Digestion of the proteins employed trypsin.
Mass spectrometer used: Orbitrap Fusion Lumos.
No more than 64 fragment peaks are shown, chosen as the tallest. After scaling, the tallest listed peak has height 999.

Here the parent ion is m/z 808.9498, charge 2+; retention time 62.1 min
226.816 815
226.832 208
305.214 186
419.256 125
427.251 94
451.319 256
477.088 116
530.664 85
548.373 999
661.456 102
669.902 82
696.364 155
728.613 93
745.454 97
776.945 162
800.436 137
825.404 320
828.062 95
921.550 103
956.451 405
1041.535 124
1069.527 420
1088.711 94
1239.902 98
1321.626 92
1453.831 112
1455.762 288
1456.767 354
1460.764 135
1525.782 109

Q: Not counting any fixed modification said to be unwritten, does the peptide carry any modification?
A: Yep: a TMTpro tag on the N-terminus and a TMTpro tag on K8.

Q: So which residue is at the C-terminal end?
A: K, that is, lysine.

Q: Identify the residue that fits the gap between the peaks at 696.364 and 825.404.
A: With a residue mass of 129.043, glutamate (E) matches the gap of 129.040.

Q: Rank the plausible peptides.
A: (tmtpro)-NYNEMLPK(tmtpro) (confident)

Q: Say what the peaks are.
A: {"y1": 451.319, "y2": 548.373, "y3": 661.456, "b1": 419.256, "b3": 696.364, "b4": 825.404, "b5": 956.451, "b6": 1069.527, "a6": 1041.535, "precursor-NH3++": 800.436, "tag ion": 305.214}

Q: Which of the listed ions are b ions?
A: b1, b3, b4, b5 and b6.